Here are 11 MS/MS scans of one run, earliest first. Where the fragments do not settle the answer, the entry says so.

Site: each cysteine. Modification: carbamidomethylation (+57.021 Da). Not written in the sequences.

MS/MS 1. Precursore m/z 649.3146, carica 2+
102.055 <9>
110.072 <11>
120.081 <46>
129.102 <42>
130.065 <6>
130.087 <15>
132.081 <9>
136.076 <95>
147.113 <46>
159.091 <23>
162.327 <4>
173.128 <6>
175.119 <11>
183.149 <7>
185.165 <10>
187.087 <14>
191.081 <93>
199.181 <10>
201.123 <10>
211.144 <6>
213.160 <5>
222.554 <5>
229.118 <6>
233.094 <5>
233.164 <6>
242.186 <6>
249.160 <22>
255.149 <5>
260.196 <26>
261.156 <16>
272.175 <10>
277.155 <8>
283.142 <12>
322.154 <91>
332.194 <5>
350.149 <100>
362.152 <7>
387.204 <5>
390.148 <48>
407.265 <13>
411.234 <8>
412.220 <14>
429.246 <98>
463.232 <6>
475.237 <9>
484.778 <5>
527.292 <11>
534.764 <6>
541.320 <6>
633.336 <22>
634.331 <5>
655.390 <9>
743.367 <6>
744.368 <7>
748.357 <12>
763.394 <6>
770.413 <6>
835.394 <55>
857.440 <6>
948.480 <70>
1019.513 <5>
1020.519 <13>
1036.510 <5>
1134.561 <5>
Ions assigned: imm. F = 120.081 | y1-18 = 129.102 | y1-17 = 130.087 | imm. Y = 136.076 | y1 = 147.113 | imm. W = 159.091 | internal LS-28 = 173.128 | internal LS = 201.123 | y2 = 261.156 | internal PAN = 283.142 | a2 = 322.154 | y3 = 332.194 | b2 = 350.149 | internal WLS = 387.204 | y4-18 = 411.234 | y4-17 = 412.220 | y4 = 429.246 | b3 = 463.232 | y6 = 633.336 | y7 = 748.357 | y8 = 835.394 | y9 = 948.480 | y10 = 1134.561
Top hit: YWLSN[Deamidated]GFPANK
ID confidence: 0.99

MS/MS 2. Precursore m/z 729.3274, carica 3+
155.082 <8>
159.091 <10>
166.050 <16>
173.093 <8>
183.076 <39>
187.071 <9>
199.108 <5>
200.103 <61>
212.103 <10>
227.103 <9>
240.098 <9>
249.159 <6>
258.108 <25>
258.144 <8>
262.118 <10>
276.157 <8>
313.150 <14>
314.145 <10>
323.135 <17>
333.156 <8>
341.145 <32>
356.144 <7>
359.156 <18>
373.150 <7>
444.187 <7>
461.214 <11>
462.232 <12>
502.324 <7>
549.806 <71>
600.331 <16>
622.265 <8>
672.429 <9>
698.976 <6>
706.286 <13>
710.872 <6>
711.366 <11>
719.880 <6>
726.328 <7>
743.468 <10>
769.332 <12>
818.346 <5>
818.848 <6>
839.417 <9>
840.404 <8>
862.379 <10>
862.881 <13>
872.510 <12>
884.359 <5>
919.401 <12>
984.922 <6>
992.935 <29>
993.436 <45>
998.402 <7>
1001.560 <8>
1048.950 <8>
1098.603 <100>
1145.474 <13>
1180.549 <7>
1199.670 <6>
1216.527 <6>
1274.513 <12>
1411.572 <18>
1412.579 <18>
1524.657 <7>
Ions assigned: imm. W = 159.091 | b2-17 = 183.076 | b2 = 200.103 | y2-18 = 258.144 | y2 = 276.157 | internal NAQ = 314.145 | internal FNA = 333.156 | b4-17 = 444.187 | b4 = 461.214 | y3 = 462.232 | y4 = 622.265 | y10^2 = 706.286 | y5 = 769.332 | y12-17^2 = 818.346 | y12-17^2+i = 818.848 | y13^2 = 862.379 | y13^2+i = 862.881 | y6 = 884.359 | y14^2 = 919.401 | y15^2 = 992.935 | y15^2+i = 993.436 | y7 = 998.402 | y8 = 1145.474 | y9 = 1274.513 | y10 = 1411.572 | y10+i = 1412.579 | y11 = 1524.657
Top hit: AQFNAQIHEFNDFCWEK via the M+2 peak
ID confidence: 0.99

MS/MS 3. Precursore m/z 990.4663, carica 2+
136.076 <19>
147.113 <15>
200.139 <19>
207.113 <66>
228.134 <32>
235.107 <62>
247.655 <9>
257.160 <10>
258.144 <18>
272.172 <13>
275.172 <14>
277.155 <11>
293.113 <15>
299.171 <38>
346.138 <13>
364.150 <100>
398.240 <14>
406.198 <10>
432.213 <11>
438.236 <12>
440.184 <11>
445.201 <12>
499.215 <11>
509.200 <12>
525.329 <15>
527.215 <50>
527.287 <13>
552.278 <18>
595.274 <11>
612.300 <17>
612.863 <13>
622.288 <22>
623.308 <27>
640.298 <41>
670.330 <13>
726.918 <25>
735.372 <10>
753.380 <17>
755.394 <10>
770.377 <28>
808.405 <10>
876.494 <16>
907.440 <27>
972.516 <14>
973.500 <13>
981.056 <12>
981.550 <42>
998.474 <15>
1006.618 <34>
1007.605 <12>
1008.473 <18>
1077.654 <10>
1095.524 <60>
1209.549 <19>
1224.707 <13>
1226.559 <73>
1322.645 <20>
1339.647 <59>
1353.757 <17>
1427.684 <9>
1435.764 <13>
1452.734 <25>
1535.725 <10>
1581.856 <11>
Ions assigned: imm. Y = 136.076 | y1 = 147.113 | a2 = 207.113 | b2 = 235.107 | y2-18 = 257.160 | y2-17 = 258.144 | y2 = 275.172 | internal YL = 277.155 | internal EY = 293.113 | b3-18 = 346.138 | b3 = 364.150 | internal EYL = 406.198 | y3 = 438.236 | internal FEY = 440.184 | a4 = 499.215 | b4-18 = 509.200 | b4 = 527.215 | y4 = 552.278 | a5 = 612.300 | b5-18 = 622.288 | y5 = 623.308 | b5 = 640.298 | y11^2 = 670.330 | b6-18 = 735.372 | b6 = 753.380 | y6 = 770.377 | y13^2 = 808.405 | y7 = 907.440 | y9 = 1095.524 | b10 = 1209.549 | y10 = 1226.559 | y11 = 1339.647 | b12 = 1427.684 | y12 = 1452.734
Top hit: SFEYLLMSTHFANYQK via the M+1 peak
ID confidence: 0.90

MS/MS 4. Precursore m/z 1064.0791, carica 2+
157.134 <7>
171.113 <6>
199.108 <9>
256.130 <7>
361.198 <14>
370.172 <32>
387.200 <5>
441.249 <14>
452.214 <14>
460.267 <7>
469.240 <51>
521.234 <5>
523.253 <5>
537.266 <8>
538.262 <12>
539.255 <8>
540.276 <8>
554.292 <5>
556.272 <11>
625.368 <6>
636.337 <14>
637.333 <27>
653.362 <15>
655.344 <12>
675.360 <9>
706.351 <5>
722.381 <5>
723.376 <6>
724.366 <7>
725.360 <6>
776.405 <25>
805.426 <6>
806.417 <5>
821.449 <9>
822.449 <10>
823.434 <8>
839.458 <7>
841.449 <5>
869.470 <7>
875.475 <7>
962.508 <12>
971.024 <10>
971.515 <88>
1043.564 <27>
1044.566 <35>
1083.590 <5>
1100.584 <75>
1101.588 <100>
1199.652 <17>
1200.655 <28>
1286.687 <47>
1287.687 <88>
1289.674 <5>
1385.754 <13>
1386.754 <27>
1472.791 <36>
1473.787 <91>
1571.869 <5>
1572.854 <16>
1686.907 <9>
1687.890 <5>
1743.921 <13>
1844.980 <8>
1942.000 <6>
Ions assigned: no assignments
Top hit: no peptide assigned

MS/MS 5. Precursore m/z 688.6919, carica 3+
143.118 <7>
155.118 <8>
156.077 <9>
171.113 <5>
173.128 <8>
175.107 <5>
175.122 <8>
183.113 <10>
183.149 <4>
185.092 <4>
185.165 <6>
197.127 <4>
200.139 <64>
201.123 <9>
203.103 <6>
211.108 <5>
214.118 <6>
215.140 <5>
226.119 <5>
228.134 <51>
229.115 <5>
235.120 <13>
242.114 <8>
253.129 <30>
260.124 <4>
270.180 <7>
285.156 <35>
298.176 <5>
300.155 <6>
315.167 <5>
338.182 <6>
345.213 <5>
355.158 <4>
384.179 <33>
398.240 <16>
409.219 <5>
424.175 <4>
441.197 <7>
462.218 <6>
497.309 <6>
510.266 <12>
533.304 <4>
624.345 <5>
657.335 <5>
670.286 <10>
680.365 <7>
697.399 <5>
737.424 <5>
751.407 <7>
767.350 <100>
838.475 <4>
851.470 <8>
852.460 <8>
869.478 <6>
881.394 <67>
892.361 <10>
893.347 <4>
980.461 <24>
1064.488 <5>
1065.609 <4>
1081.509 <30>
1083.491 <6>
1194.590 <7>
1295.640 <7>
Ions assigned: internal LG-28 = 143.118 | internal LG = 171.113 | internal TV-28 = 173.128 | internal TV-18 = 183.113 | internal TL-18 = 197.127 | a2 = 200.139 | internal TV = 201.123 | b2-17 = 211.108 | internal VN = 214.118 | internal TL = 215.140 | b2 = 228.134 | internal GLV = 270.180 | b3 = 285.156 | internal VEA = 300.155 | internal TVN = 315.167 | y2 = 338.182 | y6^2 = 384.179 | b4 = 398.240 | y3 = 409.219 | y7^2 = 441.197 | b5 = 497.309 | y4 = 510.266 | b7-17 = 680.365 | y6 = 767.350 | b9-18 = 851.470 | b9 = 869.478 | y7 = 881.394 | y8 = 980.461 | y9-17 = 1064.488 | y9 = 1081.509 | y10 = 1194.590 | y11 = 1295.640
Top hit: NLGLVEAATLTVNPCTAYR via the M+1 peak
ID confidence: 0.99

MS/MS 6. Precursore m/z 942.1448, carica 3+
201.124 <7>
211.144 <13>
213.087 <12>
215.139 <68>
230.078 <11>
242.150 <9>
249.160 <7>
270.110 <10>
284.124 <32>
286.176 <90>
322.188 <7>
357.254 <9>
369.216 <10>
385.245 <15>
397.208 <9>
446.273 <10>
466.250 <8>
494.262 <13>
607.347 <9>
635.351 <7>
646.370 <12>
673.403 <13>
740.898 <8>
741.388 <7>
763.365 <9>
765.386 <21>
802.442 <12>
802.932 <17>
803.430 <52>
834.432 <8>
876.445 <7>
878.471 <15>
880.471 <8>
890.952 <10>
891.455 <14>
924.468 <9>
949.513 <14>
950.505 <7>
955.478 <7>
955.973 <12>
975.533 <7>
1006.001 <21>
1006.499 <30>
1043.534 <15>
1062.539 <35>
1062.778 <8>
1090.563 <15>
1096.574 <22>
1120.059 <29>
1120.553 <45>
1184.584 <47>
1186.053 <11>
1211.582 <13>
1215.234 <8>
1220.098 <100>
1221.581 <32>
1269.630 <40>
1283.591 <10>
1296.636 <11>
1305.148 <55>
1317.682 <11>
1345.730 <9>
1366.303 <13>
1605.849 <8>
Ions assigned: b2 = 215.139 | internal AVA = 242.150 | b3 = 286.176 | b4 = 385.245 | y4 = 446.273 | y8-18^2 = 466.250 | y6 = 673.403 | y12^2 = 740.898 | y7 = 802.442 | y15^2 = 890.952 | y15^2+i = 891.455 | y8 = 949.513 | y16^2 = 955.478 | y16^2+i = 955.973 | y17^2 = 1006.001 | y17^2+i = 1006.499 | b10 = 1043.534 | y18^2 = 1062.539 | y9 = 1096.574 | y19^2 = 1120.059 | y19^2+i = 1120.553 | y20^2 = 1184.584 | y21-17^2 = 1211.582 | y21^2 = 1220.098 | y22^2 = 1269.630 | y23-17^2 = 1296.636 | y23^2 = 1305.148
Top hit: TLAVAEDLTENGEREVFFELNGTLR via the M+1 peak
ID confidence: 0.99

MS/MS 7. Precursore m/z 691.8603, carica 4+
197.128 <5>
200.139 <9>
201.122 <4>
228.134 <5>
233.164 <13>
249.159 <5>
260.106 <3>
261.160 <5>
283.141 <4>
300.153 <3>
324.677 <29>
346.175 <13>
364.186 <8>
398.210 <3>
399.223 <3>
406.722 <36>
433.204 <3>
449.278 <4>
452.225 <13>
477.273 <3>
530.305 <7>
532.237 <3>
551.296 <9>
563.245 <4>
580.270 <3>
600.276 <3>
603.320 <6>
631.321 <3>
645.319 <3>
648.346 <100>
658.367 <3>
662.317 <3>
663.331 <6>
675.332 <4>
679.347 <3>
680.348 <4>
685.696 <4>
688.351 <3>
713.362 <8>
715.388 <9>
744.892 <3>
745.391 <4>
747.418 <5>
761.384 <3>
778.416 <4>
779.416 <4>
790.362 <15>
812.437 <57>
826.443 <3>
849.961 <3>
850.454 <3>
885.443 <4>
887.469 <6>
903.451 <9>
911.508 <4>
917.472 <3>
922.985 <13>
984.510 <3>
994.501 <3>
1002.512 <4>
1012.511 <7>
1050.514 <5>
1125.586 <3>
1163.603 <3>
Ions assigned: internal VP = 197.128 | b2 = 201.122 | internal CV = 260.106 | internal IGE = 300.153 | y5^2 = 324.677 | b3-18 = 346.175 | b3 = 364.186 | a4 = 449.278 | y3 = 452.225 | b4 = 477.273 | y4 = 551.296 | y5-17 = 631.321 | b6-18 = 645.319 | y5 = 648.346 | b6 = 663.331 | b12-18^2 = 679.347 | b12^2 = 688.351 | b13^2 = 744.892 | b13^2+i = 745.391 | y6 = 747.418 | b15^2 = 849.961 | y17^2 = 994.501
Top hit: ISYIGELGYEIHIPLASCVPVYNR via the M+1 peak
ID confidence: 0.99

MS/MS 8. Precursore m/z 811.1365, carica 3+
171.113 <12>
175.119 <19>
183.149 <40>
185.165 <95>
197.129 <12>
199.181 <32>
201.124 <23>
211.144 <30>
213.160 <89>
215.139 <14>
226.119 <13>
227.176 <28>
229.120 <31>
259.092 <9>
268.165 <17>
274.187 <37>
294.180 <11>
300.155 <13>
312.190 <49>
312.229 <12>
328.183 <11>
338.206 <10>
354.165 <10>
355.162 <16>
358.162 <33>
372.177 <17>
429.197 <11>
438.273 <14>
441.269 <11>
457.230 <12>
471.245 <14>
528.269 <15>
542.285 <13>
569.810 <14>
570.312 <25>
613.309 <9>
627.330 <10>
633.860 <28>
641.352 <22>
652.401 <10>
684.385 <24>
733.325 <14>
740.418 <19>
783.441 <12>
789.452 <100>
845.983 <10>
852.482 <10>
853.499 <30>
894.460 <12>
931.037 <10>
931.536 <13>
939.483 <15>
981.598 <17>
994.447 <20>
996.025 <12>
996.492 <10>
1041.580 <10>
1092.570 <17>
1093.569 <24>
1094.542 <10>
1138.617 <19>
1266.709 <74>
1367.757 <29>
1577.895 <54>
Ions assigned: internal LG = 171.113 | internal LP-28 = 183.149 | a2 = 185.165 | internal IT-18 = 197.129 | internal VE-28 = 201.124 | internal LP = 211.144 | b2 = 213.160 | internal IT = 215.139 | internal PQ = 226.119 | internal VE = 229.120 | internal EE = 259.092 | internal GLP = 268.165 | internal PIT-18 = 294.180 | internal ELG = 300.155 | internal PIT = 312.190 | b3 = 312.229 | internal EEL-18 = 354.165 | internal PQE = 355.162 | internal VEE = 358.162 | internal EEL = 372.177 | internal EELG = 429.197 | y3 = 438.273 | b4 = 441.269 | internal VVEE = 457.230 | internal VEEL = 471.245 | b5 = 570.312 | y10^2 = 633.860 | y5 = 652.401 | y11^2 = 684.385 | b7 = 740.418 | y13^2 = 789.452 | y14^2 = 845.983 | b8 = 853.499 | y16^2 = 931.037 | y16^2+i = 931.536 | y10 = 1266.709 | y11 = 1367.757 | y13 = 1577.895
Top hit: IVVEELGLPITPQEFLTIYKK via the M+1 peak
ID confidence: 0.99

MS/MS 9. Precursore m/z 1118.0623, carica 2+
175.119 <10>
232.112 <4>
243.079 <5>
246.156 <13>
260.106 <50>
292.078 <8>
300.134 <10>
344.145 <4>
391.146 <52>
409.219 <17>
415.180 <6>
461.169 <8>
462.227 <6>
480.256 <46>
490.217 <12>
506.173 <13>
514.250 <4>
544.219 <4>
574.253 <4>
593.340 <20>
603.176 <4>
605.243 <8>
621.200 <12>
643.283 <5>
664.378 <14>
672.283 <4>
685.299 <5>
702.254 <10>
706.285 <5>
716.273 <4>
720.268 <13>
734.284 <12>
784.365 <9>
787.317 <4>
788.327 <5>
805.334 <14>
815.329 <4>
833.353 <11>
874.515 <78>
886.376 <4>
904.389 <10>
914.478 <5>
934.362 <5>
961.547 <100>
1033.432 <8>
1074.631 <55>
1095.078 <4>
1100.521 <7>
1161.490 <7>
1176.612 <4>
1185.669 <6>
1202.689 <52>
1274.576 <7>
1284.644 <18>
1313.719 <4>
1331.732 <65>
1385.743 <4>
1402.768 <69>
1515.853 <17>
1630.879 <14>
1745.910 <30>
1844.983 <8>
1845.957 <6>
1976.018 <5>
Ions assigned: no assignments
Top hit: unassigned

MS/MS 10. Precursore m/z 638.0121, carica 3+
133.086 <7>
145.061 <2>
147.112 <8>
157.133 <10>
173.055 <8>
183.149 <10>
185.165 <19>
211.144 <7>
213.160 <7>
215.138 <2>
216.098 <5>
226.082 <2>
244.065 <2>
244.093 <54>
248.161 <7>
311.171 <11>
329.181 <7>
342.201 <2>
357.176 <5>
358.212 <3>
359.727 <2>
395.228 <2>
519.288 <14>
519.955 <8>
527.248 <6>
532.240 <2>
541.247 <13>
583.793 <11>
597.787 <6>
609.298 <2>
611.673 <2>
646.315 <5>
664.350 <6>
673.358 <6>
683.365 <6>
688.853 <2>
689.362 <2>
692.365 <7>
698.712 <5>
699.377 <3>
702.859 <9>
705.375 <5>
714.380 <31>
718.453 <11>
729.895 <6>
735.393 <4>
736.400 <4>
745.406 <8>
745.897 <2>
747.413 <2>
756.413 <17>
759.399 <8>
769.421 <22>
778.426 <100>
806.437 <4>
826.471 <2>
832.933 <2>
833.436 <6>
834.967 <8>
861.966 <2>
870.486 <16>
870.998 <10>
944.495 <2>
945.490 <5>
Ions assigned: a2 = 145.061 | y1 = 147.112 | b2 = 173.055 | internal IP-28 = 183.149 | internal IP = 211.144 | a3 = 216.098 | b3-18 = 226.082 | b3 = 244.093 | y2 = 248.161 | a4 = 329.181 | b4 = 357.176 | internal PIF = 358.212 | y6^2 = 359.727 | y3 = 395.228 | y11-18^2 = 664.350 | y11^2 = 673.358 | b7 = 714.380 | y6 = 718.453 | y12^2 = 729.895 | y13-18^2 = 769.421 | y13^2 = 778.426 | y14-17^2 = 826.471 | y14^2 = 834.967 | y15-17^2 = 861.966 | y15^2 = 870.486
Top hit: GDAIPIFLSEIPLLFTK with a potassium ion in place of a proton (+37.956 Da); the site is not settled
ID confidence: 0.90

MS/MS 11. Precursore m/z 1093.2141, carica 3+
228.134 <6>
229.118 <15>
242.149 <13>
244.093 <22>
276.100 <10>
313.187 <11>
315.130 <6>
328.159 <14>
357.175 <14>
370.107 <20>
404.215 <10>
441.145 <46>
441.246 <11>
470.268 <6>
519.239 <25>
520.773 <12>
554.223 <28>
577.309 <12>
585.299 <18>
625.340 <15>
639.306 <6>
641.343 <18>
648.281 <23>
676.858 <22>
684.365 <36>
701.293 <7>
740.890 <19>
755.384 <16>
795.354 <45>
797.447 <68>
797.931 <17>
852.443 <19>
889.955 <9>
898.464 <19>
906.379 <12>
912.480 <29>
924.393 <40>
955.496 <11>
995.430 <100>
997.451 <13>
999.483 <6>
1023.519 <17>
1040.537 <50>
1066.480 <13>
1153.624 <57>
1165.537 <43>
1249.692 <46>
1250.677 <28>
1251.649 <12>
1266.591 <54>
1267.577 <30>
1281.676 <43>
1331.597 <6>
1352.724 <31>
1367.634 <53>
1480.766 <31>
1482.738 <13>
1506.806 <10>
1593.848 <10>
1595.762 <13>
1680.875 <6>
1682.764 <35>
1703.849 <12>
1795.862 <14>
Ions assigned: internal ID = 229.118 | internal QI = 242.149 | internal DQ = 244.093 | internal IQA = 313.187 | internal QAQ = 328.159 | internal IDQ = 357.175 | y3 = 404.215 | internal QIQA = 441.246 | b4 = 470.268 | y4 = 519.239 | b9^2 = 520.773 | b10^2 = 577.309 | b5 = 585.299 | b11^2 = 641.343 | y5 = 648.281 | b12^2 = 676.858 | b6 = 684.365 | b13^2 = 740.890 | y6 = 795.354 | b7 = 797.447 | b16-17^2 = 889.955 | b16^2 = 898.464 | y7-18 = 906.379 | b8 = 912.480 | y7 = 924.393 | y8 = 995.430 | b9-17 = 1023.519 | b9 = 1040.537 | b10 = 1153.624 | y10 = 1165.537 | y11 = 1266.591 | b11 = 1281.676 | b12 = 1352.724 | y12 = 1367.634 | b13 = 1480.766 | b14 = 1593.848 | y14 = 1595.762 | b15 = 1680.875 | y15 = 1682.764 | y16 = 1795.862
Top hit: ARLEDVIDQIQAQLSDLTTAVAEFEDQEK via the M+2 peak
ID confidence: 0.99

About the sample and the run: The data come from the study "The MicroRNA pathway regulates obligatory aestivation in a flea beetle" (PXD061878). Organism: Psylliodes chrysocephalus. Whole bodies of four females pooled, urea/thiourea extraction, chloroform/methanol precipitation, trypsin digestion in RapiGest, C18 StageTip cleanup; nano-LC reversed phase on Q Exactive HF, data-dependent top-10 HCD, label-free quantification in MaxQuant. The digesting enzyme was trypsin. Method used for fragmentation: HCD.